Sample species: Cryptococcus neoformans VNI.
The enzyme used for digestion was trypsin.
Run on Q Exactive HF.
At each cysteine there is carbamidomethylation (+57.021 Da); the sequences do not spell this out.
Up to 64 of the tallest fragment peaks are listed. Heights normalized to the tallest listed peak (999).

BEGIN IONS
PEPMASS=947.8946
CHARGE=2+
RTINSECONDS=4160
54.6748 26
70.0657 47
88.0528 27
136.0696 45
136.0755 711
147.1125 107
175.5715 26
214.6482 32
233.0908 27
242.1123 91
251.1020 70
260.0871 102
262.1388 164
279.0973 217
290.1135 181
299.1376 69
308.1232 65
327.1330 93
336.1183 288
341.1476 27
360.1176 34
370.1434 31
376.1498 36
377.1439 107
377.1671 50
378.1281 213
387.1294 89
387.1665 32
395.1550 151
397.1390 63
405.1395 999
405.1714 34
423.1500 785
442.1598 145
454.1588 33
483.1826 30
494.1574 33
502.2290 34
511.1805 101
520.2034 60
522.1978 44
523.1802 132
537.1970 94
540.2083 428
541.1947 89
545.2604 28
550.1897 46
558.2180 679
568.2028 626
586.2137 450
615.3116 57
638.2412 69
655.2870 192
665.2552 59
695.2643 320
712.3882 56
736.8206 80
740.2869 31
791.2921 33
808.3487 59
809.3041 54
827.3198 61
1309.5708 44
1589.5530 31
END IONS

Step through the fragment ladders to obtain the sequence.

Precursor m/z 947.8946 at 2+ works out to 1893.775 Da neutral mass.

The y ladder begins at 19.018 (water plus a proton) and is read from the C-terminus:
y1 147.1125: +128.0947 = K
y2 262.1388: +115.0263 = D
y3 377.1671: +115.0283 = D
y4 537.1970: +160.0299 = C(+57.02)
y5 638.2412: +101.0442 = T
y6 695.2643: +57.0231 = G
y7 808.3487: +113.0844 = L/I
y? 1309.5708: +501.2221 = a gap (residues unknown)
Delta (MH+ - last y): 585.21 = a gap (residues unknown)

b-ion ladder, read starting at the N-terminus, from a single proton (1.007):
b2 279.0973: +278.0900 = possibly D + Y, or F + M, or M + M(+15.99)
b3 336.1183: +57.0210 = G
b4 423.1500: +87.0317 = S
b5 586.2137: +163.0637 = Y
b7 740.2869: +154.0732 = possibly G + P
b8 827.3198: +87.0329 = S

From b 827.3198, y 808.3487 and the neutral mass: 260.12 = possibly L/I + M(+15.99), or P + Y

Reading, N- to C-terminus: (278.0900 Da)GSY(154.0732 Da)S(260.12 Da)LGTCDDK (unresolved stretches are given as masses). L stands for leucine or isoleucine, which have the same mass.

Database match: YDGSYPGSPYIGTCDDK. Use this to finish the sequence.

278.0900 = YD (calculated 278.090)
154.0732 = PG (calculated 154.074)
260.12 = PY (calculated 260.116)
The whole peptide comes to 1893.773 Da, against 1893.775 measured.

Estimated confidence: secure
Assigned peaks: Imm-P 70.07, Imm-Y 136.08, y1 147.11, int. PGS 242.11, a2 251.10, int. DGS 260.09, y2 262.14, b2 279.10, a3 308.12, b3 336.12, y3 377.17, a4 395.16, b4-H2O 405.14, b4 423.15, int. PGSPY 502.23, y4 537.20, a5 558.22, b5-H2O 568.20, b5 586.21, int. PGSPYI 615.31, y5 638.24, y12^2+ 655.29, b6-H2O 665.26, y6 695.26, y13^2+ 736.82, b7 740.29, y7 808.35, b8-H2O 809.30, b8 827.32, y12 1309.57